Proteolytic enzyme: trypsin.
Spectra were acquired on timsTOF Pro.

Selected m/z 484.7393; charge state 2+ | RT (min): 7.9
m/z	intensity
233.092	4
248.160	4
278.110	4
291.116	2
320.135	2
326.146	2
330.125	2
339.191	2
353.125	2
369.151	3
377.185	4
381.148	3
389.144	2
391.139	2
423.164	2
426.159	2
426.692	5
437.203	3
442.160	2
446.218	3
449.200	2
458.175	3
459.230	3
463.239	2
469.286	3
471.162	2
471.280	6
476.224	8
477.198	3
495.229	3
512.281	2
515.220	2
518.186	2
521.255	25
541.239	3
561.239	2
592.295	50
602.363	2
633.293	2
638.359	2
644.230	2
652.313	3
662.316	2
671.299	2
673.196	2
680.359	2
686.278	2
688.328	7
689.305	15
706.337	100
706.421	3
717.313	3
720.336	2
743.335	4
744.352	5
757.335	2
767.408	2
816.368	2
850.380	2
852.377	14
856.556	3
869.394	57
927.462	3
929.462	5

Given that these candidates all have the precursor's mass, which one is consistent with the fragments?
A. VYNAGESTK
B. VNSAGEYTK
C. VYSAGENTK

A.

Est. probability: 99%
Assignments: 248.16: y2+; 521.26: y5+; 592.30: y6+; 706.34: y7+; 869.39: y8+; 377.19: b3+; 446.22: y4-H2O+; 688.33: y7-H2O+; 689.31: y7-NH3+; 852.38: y8-NH3+; 426.69: y8-NH3++; 476.22: prec-NH3++